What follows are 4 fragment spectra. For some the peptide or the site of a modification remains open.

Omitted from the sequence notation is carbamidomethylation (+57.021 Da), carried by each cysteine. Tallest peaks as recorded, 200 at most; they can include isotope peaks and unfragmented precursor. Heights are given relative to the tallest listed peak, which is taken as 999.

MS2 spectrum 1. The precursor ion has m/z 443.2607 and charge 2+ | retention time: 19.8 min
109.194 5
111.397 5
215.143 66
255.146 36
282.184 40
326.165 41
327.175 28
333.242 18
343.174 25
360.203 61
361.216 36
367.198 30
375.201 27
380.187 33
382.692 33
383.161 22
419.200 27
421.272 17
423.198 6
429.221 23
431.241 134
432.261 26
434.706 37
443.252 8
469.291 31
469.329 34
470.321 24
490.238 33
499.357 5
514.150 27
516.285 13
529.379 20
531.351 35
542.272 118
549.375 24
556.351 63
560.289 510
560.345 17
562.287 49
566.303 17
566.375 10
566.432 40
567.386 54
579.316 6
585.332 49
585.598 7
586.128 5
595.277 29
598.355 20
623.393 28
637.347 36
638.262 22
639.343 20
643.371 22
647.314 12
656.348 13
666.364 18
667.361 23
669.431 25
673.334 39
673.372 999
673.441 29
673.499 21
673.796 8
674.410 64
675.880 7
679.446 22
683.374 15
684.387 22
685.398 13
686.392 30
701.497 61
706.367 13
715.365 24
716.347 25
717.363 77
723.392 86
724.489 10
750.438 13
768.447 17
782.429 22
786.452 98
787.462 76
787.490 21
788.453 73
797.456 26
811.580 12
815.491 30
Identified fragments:
343.174 y3-NH3+
360.203 y3+
431.241 y4+
542.272 y5-H2O+
560.289 y5+
656.348 y6-NH3+
673.372 y6+
768.447 y7-H2O+
786.452 y7+
787.462 y7+ M+1
Candidate: VLLEAQGR
Confidence: 95%
Backbone bonds with an ion: 5 of 7

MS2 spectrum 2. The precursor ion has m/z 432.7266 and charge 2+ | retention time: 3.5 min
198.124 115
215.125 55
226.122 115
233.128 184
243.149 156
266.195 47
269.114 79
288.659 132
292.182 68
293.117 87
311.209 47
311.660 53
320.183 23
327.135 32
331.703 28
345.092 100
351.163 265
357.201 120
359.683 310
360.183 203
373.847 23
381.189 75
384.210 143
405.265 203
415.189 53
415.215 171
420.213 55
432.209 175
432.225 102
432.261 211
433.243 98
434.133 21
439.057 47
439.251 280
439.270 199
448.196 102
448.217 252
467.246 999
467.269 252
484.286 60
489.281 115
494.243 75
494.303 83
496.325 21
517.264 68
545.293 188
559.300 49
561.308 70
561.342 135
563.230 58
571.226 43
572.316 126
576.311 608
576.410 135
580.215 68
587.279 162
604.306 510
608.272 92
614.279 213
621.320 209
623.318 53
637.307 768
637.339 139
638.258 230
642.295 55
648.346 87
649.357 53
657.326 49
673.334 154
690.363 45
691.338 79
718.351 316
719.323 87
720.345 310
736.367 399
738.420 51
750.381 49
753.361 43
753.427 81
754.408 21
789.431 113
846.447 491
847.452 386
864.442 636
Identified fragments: nothing assigned
Candidate: no reliable match

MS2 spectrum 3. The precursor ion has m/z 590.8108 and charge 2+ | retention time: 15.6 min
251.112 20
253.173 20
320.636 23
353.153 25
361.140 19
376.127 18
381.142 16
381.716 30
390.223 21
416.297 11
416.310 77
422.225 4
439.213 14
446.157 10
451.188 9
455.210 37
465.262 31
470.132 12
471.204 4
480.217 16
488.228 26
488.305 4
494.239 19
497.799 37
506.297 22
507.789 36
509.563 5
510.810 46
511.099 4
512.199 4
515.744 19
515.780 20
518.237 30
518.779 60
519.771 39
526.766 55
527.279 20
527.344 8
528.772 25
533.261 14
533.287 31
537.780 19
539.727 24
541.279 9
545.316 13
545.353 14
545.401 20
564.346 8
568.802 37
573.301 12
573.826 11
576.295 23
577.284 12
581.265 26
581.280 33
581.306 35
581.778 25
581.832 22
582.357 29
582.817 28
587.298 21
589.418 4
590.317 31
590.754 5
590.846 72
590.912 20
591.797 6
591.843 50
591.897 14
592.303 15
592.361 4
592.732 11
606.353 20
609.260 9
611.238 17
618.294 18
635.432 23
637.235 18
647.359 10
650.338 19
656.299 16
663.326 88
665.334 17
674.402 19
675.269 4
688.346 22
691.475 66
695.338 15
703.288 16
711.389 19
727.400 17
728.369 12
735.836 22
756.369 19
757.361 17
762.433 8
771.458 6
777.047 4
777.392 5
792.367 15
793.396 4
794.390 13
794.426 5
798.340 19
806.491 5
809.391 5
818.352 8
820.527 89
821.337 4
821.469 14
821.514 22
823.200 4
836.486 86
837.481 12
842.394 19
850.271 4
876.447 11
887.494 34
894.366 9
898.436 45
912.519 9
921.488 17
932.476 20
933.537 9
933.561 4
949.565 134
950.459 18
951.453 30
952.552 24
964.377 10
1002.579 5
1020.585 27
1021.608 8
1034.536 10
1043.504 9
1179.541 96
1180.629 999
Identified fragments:
416.297 y3+
510.810 y8++
637.235 b5+
691.475 y5+
820.527 y6+
949.565 y7+
1002.579 y8-H2O+
1020.585 y8+
1034.536 b8+
1180.629 precursor+
Candidate: CAEEFKLRK
Confidence: 80%
Also possible: other (20%)

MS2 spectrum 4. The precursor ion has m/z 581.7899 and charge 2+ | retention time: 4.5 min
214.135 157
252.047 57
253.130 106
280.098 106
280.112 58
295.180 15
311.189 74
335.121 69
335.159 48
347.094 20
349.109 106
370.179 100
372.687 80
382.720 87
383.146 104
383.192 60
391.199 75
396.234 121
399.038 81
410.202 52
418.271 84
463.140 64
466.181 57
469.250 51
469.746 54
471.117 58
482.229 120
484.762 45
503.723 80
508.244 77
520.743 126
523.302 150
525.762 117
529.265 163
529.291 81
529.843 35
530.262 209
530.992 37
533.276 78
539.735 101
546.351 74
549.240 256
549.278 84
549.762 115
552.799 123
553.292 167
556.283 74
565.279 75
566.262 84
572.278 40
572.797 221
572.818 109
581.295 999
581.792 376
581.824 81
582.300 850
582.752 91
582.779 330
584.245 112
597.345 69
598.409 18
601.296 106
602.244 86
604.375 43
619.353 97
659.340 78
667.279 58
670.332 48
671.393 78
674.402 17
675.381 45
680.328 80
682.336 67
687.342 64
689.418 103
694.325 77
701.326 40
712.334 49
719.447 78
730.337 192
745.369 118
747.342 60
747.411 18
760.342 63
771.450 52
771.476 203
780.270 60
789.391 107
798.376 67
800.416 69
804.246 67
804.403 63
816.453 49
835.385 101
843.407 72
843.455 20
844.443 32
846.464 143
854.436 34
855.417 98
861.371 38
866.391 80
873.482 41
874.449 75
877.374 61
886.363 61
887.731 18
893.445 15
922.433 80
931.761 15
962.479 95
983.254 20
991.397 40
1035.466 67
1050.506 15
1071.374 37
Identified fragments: nothing assigned
Candidate: none found

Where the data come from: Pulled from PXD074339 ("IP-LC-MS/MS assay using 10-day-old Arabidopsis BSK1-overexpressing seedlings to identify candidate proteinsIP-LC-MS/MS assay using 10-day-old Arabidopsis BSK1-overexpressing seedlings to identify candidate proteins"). The sample originates from Arabidopsis thaliana. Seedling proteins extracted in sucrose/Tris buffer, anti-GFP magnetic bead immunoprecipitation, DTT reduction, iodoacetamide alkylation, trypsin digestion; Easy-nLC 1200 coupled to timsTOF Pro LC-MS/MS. Sample conditions: material: seedlings; time: 10 days; extract: anti-GFP immunoprecipitation. The digesting enzyme was trypsin. MS2 spectra: CID, acquired on timsTOF Pro.